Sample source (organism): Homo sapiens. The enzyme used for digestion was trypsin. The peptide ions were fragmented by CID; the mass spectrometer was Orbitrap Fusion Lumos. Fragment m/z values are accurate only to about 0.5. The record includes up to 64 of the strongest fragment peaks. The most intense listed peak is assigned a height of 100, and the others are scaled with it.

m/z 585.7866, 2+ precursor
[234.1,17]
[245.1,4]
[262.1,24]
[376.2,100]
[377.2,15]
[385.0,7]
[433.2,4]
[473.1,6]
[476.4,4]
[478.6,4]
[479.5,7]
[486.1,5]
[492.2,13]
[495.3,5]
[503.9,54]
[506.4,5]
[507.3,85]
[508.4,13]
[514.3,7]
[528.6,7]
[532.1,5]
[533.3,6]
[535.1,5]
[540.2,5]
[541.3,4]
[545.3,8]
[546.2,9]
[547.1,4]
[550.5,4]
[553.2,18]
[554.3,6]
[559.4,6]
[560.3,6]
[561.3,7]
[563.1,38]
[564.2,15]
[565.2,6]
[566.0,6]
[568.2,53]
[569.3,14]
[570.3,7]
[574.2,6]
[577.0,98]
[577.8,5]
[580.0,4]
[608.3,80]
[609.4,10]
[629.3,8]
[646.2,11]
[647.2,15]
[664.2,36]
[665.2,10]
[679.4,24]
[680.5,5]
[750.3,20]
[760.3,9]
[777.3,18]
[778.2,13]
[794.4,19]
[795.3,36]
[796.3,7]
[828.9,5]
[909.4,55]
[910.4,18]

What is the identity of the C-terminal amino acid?
K, lysine.

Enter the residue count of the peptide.
Length: 8 residues.

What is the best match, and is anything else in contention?
NFDDATMK(tmt) - secure, 99%

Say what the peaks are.
234.1 a2 | 245.1 b2-NH3 | 262.1 b2 | 376.2 y1 | 492.2 b4 | 507.3 y2 | 508.4 y2 iso1 | 546.2 b5-NH3 | 547.1 b5-NH3 iso1 | 563.1 b5 | 564.2 b5 iso1 | 577.0 precursor-H2O^2 | 608.3 y3 | 609.4 y3 iso1 | 646.2 b6-H2O | 647.2 b6-NH3 | 664.2 b6 | 665.2 b6 iso1 | 679.4 y4 | 680.5 y4 iso1 | 777.3 b7-H2O | 794.4 y5 | 795.3 b7 | 796.3 b7 iso1 | 909.4 y6 | 910.4 y6 iso1

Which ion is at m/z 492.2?
The peak at m/z 492.2 is b4: the first 4 residues (NFDD), charge 1+.

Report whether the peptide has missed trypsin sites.
No missed sites.